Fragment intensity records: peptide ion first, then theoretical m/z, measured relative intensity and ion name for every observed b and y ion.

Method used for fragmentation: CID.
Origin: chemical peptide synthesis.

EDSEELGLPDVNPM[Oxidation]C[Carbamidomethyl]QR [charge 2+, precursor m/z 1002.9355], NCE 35
303.178	2	y2
332.109	1	b3
461.151	9	b4
463.208	8	y3
518.221	1	y8++
566.747	6	y9++
590.194	9	b5
610.244	3	y4
623.289	3	y10++
651.800	2	y11++
703.278	28	b6
707.296	141	y5
708.342	50	y12++
760.300	44	b7
772.863	9	y13++
821.339	175	y6
837.385	31	y14++
873.384	318	b8
880.901	9	y15++
920.408	40	y7
938.414	10	y16++
1035.435	16	y8
1085.463	10	b10
1132.487	999	y9
1184.532	73	b11
1245.571	48	y10
1298.575	65	b12
1302.593	154	y11
1415.677	27	y12
1542.663	3	b14
1544.720	4	y13
1673.762	1	y14
1702.693	2	b15
1760.794	1	y15
1830.752	7	b16

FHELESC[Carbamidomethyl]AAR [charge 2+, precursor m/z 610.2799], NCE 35
175.119	10	y1
246.156	10	y2
285.135	573	b2
317.193	15	y3
372.172	8	b6++
414.177	322	b3
477.224	46	y4
487.705	1	b8++
523.224	1	b9++
527.261	104	b4
536.746	358	y9++
564.256	199	y5
656.304	132	b5
693.298	263	y6
743.336	33	b6
806.383	434	y7
903.367	13	b7
935.425	999	y8
974.404	28	b8
1045.441	39	b9
1072.484	3	y9

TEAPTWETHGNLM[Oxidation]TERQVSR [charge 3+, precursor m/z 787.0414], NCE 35
231.098	105	b2
245.143	25	y4++
262.151	7	y2
302.135	173	b3
323.193	53	y5++
361.219	12	y3
387.714	7	y6++
399.187	29	b4
438.238	19	y7++
489.278	17	y4
500.235	29	b5
511.756	32	y8++
527.235	17	b9++
555.746	4	b10++
568.298	40	y9++
625.320	77	y10++
645.379	42	y5
653.830	299	y11++
669.310	54	b12++
722.360	427	y12++
772.884	762	y13++
774.422	149	y6
815.357	43	b7
837.405	999	y14++
875.469	22	y7
916.405	33	b8
930.445	822	y15++
935.923	16	b16++
1022.505	67	y8
1049.487	20	b18++
1053.464	66	b9
1093.003	55	b19++
1110.485	4	b10
1129.535	38	y19++
1135.589	8	y9
1224.528	11	b11
1249.632	3	y10
1306.653	3	y11
1337.612	3	b12
1443.712	3	y12
1484.647	9	b13
1714.738	9	b15

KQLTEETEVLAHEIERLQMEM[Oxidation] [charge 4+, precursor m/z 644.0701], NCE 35
257.161	16	b2
295.096	322	y2
365.193	41	b6++
370.245	65	b3
412.194	20	y6++
415.716	125	b7++
426.136	999	y3
444.541	34	y10+++
468.220	21	y11+++
471.293	278	b4
480.238	137	b8++
505.915	49	y12+++
529.772	178	b9++
533.257	106	y8++
538.937	69	y13+++
541.286	34	b14+++
554.195	251	y4
584.300	78	b15+++
586.314	196	b10++
600.335	206	b5
615.634	140	y15+++
621.832	54	b11++
636.334	177	b16+++
658.648	58	y16+++
666.308	75	y10++
667.279	188	y5
674.029	333	b17+++
690.362	95	b12++
701.826	417	y11++
729.378	269	b6
735.345	82	y18+++
754.883	410	b13++
758.368	617	y12++
807.903	750	y13++
811.425	142	b14++
815.726	234	y20+++
823.380	88	y6
830.425	192	b7
872.424	371	y14++
875.947	80	b15++
922.948	180	y15++
952.423	102	y7
959.468	307	b8
987.469	39	y16++
1010.539	153	b17++
1051.990	12	y17++
1058.536	81	b9
1065.507	14	y8
1074.568	40	b18++
1102.514	16	y18++
1171.620	4	b10
1194.549	4	y9
1223.085	3	y20++
1242.658	4	b11
1379.717	1	b12

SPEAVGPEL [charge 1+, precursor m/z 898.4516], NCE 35
261.145	3	y2
314.135	75	b3
358.197	228	y3
385.172	293	b4
415.219	357	y4
484.240	999	b5
514.287	633	y5
541.262	580	b6
585.324	258	y6
638.314	42	b7
714.367	56	y7
767.357	585	b8
811.420	21	y8

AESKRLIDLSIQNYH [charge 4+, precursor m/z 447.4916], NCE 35
156.077	37	y1
160.074	1	y2++
201.087	16	b2
217.095	5	y3++
229.138	11	b6+++
266.833	2	b7+++
281.124	125	y4++
286.661	4	b5++
288.119	4	b3
305.175	3	b8+++
319.140	26	y2
337.666	102	y5++
343.203	10	b6++
371.880	129	b10+++
381.182	27	y6++
399.745	21	b7++
409.575	27	b11+++
416.214	15	b4
433.183	366	y3
437.725	15	y7++
452.261	9	b12+++
457.259	13	b8++
490.275	24	b13+++
495.238	5	y8++
500.616	31	y12+++
513.801	80	b9++
529.626	23	y13+++
557.317	999	b10++
561.242	381	y4
572.315	20	b5
608.322	11	y10++
613.859	662	b11++
674.326	18	y5
677.888	28	b12++
685.399	7	b6
686.373	3	y11++
750.420	3	y12++
761.358	2	y6
798.483	5	b7
874.442	3	y7
913.510	4	b8
1026.594	1	b9

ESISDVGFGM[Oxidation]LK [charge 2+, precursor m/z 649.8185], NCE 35
217.082	8	b2
260.197	27	y2
330.166	16	b3
384.210	5	y7++
407.232	45	y3
417.198	10	b4
441.723	1	y8++
464.254	260	y4
485.239	30	y9++
532.225	58	b5
541.781	89	y10++
585.297	92	y11++
611.322	145	y5
631.293	145	b6
668.344	999	y6
688.315	26	b7
767.412	235	y7
835.383	50	b8
882.439	156	y8
892.405	16	b9
969.471	266	y9
1039.440	24	b10
1082.555	39	y10
1152.524	24	b11
1169.587	1	y11

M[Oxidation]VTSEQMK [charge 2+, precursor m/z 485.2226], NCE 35
147.113	120	y1
247.111	408	b2
268.131	18	y4++
278.153	102	y2
348.159	416	b3
362.171	483	y6++
406.212	297	y3
435.191	552	b4
535.254	106	y4
564.233	95	b5
622.286	400	y5
692.292	124	b6
723.334	999	y6
822.403	103	y7
823.332	120	b7

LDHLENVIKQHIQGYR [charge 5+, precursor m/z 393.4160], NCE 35
175.119	186	y1
198.106	13	y3++
229.118	85	b2
240.134	49	b4++
258.473	26	y6+++
262.135	83	y4++
301.159	122	y7+++
318.677	434	y5++
338.182	114	y2
343.858	67	y8+++
354.870	137	b9+++
361.677	42	b6++
366.177	265	b3
381.552	330	y9+++
387.206	544	y6++
395.204	12	y3
397.556	77	b10+++
411.211	216	b7++
414.575	113	y10+++
443.242	999	b11+++
451.236	127	y7++
452.590	468	y11+++
467.753	235	b8++
479.261	161	b4
480.937	188	b12+++
495.604	388	y12+++
515.283	463	y8++
523.262	559	y4
523.623	559	b13+++
531.801	517	b9++
533.298	948	y13+++
571.825	265	y9++
578.985	60	y14+++
595.830	19	b10++
608.304	375	b5
617.327	22	y15+++
621.359	46	y10++
636.346	26	y5
664.359	31	b11++
678.381	52	y11++
722.347	99	b6
742.902	3	y12++
773.405	5	y6
784.931	3	b13++
813.442	2	b14++
821.415	104	b7
934.499	9	b8
1062.594	9	b9

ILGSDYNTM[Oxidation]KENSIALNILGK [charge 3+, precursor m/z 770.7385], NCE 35
227.175	21	b2
284.197	8	b3
317.218	12	y3
329.218	3	y6++
371.229	6	b4
421.279	5	y8++
430.302	14	y4
486.256	20	b5
544.345	36	y5
570.274	5	b10++
586.338	4	y11++
634.795	35	b11++
649.319	18	b6
650.385	34	y12++
657.429	95	y6
691.816	64	b12++
723.903	19	y13++
728.466	235	y7
735.332	81	b13++
763.362	12	b7
791.875	31	b14++
827.393	48	b15++
831.448	47	y15++
841.551	83	y8
864.410	18	b8
883.935	8	b16++
912.980	93	y16++
928.583	75	y9
970.493	60	y17++
1011.445	34	b9
1014.009	31	y18++
1042.625	999	y10
1082.551	15	b20++
1139.540	4	b10
1171.668	7	y11
1268.583	5	b11
1446.798	1	y13
1469.658	2	b13
1653.779	1	b15
1880.906	1	b17

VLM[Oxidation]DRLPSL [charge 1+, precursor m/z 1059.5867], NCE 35
316.187	7	y3
360.195	10	b3
429.271	13	y4
475.222	14	b4
585.372	999	y5
631.323	208	b5
700.399	68	y6
744.407	173	b6
841.460	6	b7
847.434	31	y7
928.492	94	b8
960.518	38	y8

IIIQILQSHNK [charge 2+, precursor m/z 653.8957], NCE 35
227.175	162	b2
261.156	115	y2
307.156	1	y5++
340.259	107	b3
398.215	71	y3
420.240	4	y7++
468.318	218	b4
484.270	68	y8++
485.247	305	y4
540.812	999	y9++
581.402	261	b5
597.354	224	y10++
613.305	281	y5
694.486	106	b6
726.389	543	y6
822.545	143	b7
839.473	432	y7
909.577	34	b8
967.532	323	y8
1046.636	106	b9
1080.616	303	y9
1160.679	57	b10
1193.700	1	y10

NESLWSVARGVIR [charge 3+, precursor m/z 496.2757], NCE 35
144.605	1	y2++
175.119	7	y1
194.139	1	y3++
244.093	159	b2
288.203	18	y2
300.701	12	y5++
331.125	28	b3
336.219	39	y6++
385.753	33	y7++
387.271	29	y3
429.269	168	y8++
444.209	31	b4
444.293	31	y4
522.267	277	b9++
522.309	277	y9++
550.778	15	b10++
578.851	323	y10++
600.312	21	b11++
600.394	21	y5
622.367	999	y11++
630.288	14	b5
656.854	10	b12++
671.431	1	y6
686.888	63	y12++
717.320	3	b6
770.500	1	y7
816.389	1	b7
857.532	1	y8
887.426	1	b8
1100.548	2	b10
1156.695	1	y10
1199.617	1	b11

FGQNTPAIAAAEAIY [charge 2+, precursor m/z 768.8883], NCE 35
295.165	122	y2
333.156	43	b3
366.202	83	y3
447.199	57	b4
495.245	152	y4
548.246	405	b5
566.282	217	y5
637.319	334	y6
645.299	123	b6
708.356	837	y7
716.336	254	b7
821.440	121	y8
829.420	762	b8
892.477	70	y9
900.457	372	b9
971.495	291	b10
989.530	677	y10
1042.532	198	b11
1090.578	84	y11
1171.574	157	b12
1204.621	27	y12
1242.611	999	b13
1332.679	11	y13
1355.695	118	b14